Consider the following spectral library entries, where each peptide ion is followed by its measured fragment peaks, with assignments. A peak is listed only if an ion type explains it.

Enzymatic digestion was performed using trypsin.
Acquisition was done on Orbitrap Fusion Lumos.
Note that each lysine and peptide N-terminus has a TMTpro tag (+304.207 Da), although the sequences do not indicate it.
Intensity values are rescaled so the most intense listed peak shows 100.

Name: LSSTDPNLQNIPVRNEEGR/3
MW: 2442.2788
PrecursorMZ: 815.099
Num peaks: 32
212.102 3 int PN
232.140 10 y2+
305.213 2 tag ion
325.185 2 int PNL
361.182 3 y3+
390.303 2 a1+
418.298 6 b1+
453.245 2 int PNLQ
470.234 2 y8-NH3++
478.747 1 y8++
505.328 2 b2+
592.358 1 b3+
604.264 2 y5+
680.373 1 int PNLQNI
693.406 1 b4+
743.342 1 y6-NH3+
761.388 1 y13-NH3++
790.420 1 b5-H2O+
808.436 28 b5+
809.917 4 y14-NH3++
810.420 6 y14-NH3++ isotope
818.430 83 y14++
818.931 100 y14++ isotope
939.461 11 y8-NH3+
956.489 2 y8+
1013.499 4 y18++
1019.524 2 b7+
1052.547 1 y9-NH3+
1294.646 2 y11-NH3+
1618.826 1 y14-NH3+
1635.844 1 y14+
1636.844 2 y14+ isotope
Est. probability: 99%

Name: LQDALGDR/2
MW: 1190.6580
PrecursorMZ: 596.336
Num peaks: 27
175.119 39 y1+
244.093 3 int QD
273.118 4 y2-NH3+
290.145 3 y2+
305.214 8 tag ion
315.129 3 int QDA
330.140 14 y3-NH3+
347.166 5 y3+
390.304 7 a1+
418.299 15 b1+
428.211 3 int QDAL
443.225 7 y4-NH3+
460.249 6 y4+
513.274 3 y5-H2O+
531.288 100 y5+
546.358 8 b2+
587.331 5 precursor-H2O++
629.290 4 y6-NH3+
646.314 9 y6+
661.384 44 b3+
732.423 26 b4+
757.348 4 y7-NH3+
774.376 9 y7+
817.509 2 a5+
845.504 9 b5+
902.527 3 b6+
1017.549 15 b7+
Est. probability: 99%

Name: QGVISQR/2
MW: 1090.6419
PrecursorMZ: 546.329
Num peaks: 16
175.119 77 y1+
286.150 15 y2-NH3+
305.214 35 tag ion
373.182 26 y3-NH3+
433.273 60 b1+
486.267 13 y4-NH3+
490.294 42 b2+
503.293 20 y4+
537.321 35 precursor-H2O++
537.820 53 precursor-NH3++
561.367 33 a3+
589.362 100 b3+
659.383 43 y6+
702.450 49 b4+
789.475 32 b5+
899.533 13 b6-H2O+
Est. probability: 98%

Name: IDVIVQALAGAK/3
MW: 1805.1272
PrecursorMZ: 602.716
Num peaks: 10
228.134 16 int VQ
451.320 31 y1+
522.362 7 y2+
522.826 10 y8-NH3++
533.323 7 b2+
579.377 65 y3+
632.395 52 b3+
650.414 34 y4+
745.477 100 b4+
844.546 37 b5+
Est. probability: 99%

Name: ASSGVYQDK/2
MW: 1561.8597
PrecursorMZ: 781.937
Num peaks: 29
305.215 27 tag ion
331.160 3 int SSGV
348.257 15 a1+
376.252 58 b1+
445.275 2 b2-H2O+
451.320 100 y1+
463.284 27 b2+
522.322 4 a3+
532.308 3 b3-H2O+
548.339 2 y2-H2O+
549.317 3 y2-NH3+
550.317 20 b3+
566.347 33 y2+
607.337 39 b4+
676.402 4 y3-H2O+
677.378 9 y3-NH3+
678.412 28 a5+
694.406 36 y3+
706.406 75 b5+
772.932 20 precursor-H2O++
841.471 7 a6+
857.469 62 y4+
869.469 49 b6+
956.538 9 y5+
997.527 34 b7+
1013.562 19 y6+
1100.592 22 y7+
1112.555 65 b8+
1187.625 42 y8+
Est. probability: 99%